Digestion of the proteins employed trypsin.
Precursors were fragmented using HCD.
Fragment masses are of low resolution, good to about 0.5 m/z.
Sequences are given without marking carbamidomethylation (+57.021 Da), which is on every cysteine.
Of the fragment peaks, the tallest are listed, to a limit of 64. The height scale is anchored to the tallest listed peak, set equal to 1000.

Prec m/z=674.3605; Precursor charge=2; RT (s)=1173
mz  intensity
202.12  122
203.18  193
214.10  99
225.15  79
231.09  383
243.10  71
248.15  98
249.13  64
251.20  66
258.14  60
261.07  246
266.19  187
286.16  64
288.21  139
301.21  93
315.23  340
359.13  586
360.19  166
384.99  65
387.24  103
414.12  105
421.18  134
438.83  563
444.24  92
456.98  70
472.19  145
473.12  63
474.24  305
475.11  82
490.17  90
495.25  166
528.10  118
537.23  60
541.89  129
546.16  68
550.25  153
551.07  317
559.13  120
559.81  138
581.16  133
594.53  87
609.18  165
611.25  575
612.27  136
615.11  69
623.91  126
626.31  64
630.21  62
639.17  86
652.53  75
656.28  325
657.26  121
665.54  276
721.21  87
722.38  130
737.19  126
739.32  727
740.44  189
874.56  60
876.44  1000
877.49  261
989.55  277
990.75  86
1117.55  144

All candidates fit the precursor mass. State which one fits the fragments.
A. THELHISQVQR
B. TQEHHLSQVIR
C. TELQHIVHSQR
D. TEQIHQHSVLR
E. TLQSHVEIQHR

D = TEQIHQHSVLR.

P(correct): 99%
Peaks accounted for: 203.18 = a2, 231.09 = b2, 288.21 = y2, 359.13 = b3, 360.19 = b3 iso1, 387.24 = y3, 438.83 = y7++, 444.24 = a4, 472.19 = b4, 473.12 = b4 iso1, 474.24 = y4, 475.11 = y4 iso1, 495.25 = y8++, 609.18 = b5, 611.25 = y5, 612.27 = y5 iso1, 623.91 = y10++, 665.54 = precursor-H2O++, 722.38 = y6-NH3, 737.19 = b6, 739.32 = y6, 740.44 = y6 iso1, 874.56 = b7, 876.44 = y7, 877.49 = y7 iso1, 989.55 = y8, 1117.55 = y9